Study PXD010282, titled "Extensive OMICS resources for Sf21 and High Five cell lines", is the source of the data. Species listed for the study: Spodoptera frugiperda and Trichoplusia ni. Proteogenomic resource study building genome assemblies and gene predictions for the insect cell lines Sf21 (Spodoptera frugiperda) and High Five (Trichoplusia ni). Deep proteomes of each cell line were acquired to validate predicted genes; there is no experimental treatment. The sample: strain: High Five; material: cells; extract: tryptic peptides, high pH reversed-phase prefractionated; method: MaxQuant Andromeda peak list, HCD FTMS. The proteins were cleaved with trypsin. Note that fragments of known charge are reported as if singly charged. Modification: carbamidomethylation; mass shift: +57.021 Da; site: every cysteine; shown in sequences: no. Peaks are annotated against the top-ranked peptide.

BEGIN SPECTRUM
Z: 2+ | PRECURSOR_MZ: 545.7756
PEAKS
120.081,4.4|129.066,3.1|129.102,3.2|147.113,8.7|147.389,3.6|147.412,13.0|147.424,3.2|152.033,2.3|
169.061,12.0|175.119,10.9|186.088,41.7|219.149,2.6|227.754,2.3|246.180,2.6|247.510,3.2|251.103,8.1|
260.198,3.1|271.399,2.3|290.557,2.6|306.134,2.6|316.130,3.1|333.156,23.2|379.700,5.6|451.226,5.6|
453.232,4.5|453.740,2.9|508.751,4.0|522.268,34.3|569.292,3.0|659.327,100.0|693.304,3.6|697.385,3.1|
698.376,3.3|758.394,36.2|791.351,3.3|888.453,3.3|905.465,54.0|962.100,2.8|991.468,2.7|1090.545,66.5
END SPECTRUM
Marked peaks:
| m/z | ion |
|---|---|
| 175.119 | y1 |
| 451.226 | y3 |
| 522.268 | y4 |
| 659.327 | y5 |
| 758.394 | y6 |
| 379.700 | y6++ |
| 905.465 | y7 |
| 453.232 | y7++ |
| 186.088 | b2 |
| 333.156 | b3 |
| 508.751 | y8-NH3++ |
| 169.061 | b2-NH3 |
| 316.130 | b3-NH3 |
| 1090.545 | prec |
| 120.081 | imm F |
Putative IDs: {"GQFVHAFER": "99%"}
Formula: C50H71N15O13; Matched intensity: 81%; Bond coverage: 6 of 8; Protein: Tenascin-like protein (LOC113508544, A0A7E5X4R9); Position in protein: 2728-2736; Order not fixed by the main ion series: G1-Q2, F7-E8